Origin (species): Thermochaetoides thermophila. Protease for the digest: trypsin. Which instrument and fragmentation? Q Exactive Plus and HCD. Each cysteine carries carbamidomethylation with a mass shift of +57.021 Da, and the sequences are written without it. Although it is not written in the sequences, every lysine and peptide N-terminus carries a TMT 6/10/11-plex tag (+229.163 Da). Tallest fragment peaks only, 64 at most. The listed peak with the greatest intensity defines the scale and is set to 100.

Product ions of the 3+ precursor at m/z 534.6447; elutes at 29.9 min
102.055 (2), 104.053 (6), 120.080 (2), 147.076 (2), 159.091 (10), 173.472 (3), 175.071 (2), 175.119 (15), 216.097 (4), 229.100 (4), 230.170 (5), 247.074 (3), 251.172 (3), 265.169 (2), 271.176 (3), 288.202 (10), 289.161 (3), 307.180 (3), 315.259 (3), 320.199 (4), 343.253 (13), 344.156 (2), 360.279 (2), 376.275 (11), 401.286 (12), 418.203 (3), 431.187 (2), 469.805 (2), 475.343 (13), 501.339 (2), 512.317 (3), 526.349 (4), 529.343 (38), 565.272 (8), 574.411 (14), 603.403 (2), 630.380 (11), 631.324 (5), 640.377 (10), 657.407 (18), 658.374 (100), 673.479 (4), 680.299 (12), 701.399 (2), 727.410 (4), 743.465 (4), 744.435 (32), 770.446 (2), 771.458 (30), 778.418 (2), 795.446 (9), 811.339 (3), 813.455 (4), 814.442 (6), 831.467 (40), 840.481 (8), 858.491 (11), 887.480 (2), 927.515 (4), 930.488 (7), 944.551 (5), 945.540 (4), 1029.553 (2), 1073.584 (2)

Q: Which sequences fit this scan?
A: LWELSSQQIIR
Probability: 0.99

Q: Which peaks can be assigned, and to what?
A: imm(E) 102.055, SS-CO internal 147.076, imm(W) 159.091, SS internal 175.071, y1 175.119, SQ internal 216.097, tag ion 230.170, y2-NH3 271.176, y2 288.202, a1 315.259, b1 343.253, SQQ internal 344.156, y3 401.286, SSQQ internal 431.187, a2 501.339, y4-NH3 512.317, a3 630.380, y5 657.407, b3 658.374, y6-NH3 727.410, a4 743.465, y6 744.435, b4 771.458, y7-H2O 813.455, y7-NH3 814.442, y7 831.467, b5-H2O 840.481, b5 858.491, b6-H2O 927.515, y8 944.551, b7 1073.584

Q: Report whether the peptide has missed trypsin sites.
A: No missed cleavages.

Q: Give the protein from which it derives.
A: Target of rapamycin complex subunit LST8 (CTHT_0062750, G0SE76, Chaetomium thermophilum), residues 288 to 298.

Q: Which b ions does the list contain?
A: b1, b3, b4, b5 and b7.